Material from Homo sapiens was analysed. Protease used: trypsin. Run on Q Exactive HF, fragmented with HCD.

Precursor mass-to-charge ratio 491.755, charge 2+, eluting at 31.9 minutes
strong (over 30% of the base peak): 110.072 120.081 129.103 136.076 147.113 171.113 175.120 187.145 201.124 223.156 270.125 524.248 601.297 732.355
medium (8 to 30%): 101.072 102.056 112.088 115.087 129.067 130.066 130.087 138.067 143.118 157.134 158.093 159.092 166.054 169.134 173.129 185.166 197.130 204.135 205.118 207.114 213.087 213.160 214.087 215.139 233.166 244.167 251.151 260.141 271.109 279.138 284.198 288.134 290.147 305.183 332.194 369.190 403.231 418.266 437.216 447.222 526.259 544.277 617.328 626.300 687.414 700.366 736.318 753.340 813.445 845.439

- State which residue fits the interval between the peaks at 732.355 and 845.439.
  A difference of 113.084 is observed; it matches leucine or isoleucine (L/I), residue mass 113.084.

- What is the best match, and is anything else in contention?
  HLDVDLDR
Confidence in the match: confident, 99%

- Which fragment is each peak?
  imm. H (110.072) | y1 (175.120) | y6 (732.355) | a2 (223.156) | b2 (251.151) | y7 (845.439) | y2 (290.147) | y3 (403.231) | y5 (617.328) | imm. R-NH3 (112.088) | y1-NH3 (158.093)

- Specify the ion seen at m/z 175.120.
  For m/z 175.120, the assignment is y1: the last residue (R), charge 1+.

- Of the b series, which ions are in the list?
  b2.

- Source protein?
  Brefeldin A-inhibited guanine nucleotide-exchange protein 2 (ARFGEF2, Q9Y6D5), residues 1502 to 1509.